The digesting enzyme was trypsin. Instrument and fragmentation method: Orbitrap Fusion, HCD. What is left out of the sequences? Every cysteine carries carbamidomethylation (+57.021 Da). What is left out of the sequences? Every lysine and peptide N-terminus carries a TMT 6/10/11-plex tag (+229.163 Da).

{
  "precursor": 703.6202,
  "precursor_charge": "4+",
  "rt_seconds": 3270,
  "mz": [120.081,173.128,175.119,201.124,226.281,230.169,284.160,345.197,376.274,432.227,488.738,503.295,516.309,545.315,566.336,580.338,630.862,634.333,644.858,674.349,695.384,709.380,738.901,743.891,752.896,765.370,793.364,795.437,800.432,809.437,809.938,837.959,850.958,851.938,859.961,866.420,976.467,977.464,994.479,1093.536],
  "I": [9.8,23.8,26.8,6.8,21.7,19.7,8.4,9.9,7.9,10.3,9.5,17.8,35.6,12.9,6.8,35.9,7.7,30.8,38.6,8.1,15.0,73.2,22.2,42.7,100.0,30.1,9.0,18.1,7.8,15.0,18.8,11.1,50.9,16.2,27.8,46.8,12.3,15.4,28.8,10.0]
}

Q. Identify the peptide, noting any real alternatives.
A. DSLEKQEESITVQTMMNTLR, confident

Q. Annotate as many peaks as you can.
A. 175.119 y1+ | 503.295 y4+ | 634.333 y5+ | 765.370 y6+ | 866.420 y7+ | 994.479 y8+ | 1093.536 y9+ | 345.197 b1+ | 432.227 b2+ | 545.315 b3+ | 674.349 b4+ | 516.309 b5++ | 580.338 b6++ | 644.858 b7++ | 709.380 b8++ | 752.896 b9++ | 809.437 b10++ | 859.961 b11++ | 976.467 y8-H2O+ | 488.738 y8-H2O++ | 743.891 b9-H2O++ | 800.432 b10-H2O++ | 850.958 b11-H2O++ | 173.128 internal SL-CO | 201.124 internal SL | 230.169 cleaved tag | 809.938 b10++ isotope

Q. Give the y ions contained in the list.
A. y1, y4, y5, y6, y7, y8 and y9.

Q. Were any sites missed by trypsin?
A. Missed cleavages: 1; C-terminal to K5.

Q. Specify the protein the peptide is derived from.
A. Secernin-1 (SCRN1, Q12765), residues 240 to 259.

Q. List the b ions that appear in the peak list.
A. b1, b2, b3, b4, b5, b6, b7, b8, b9, b10 and b11.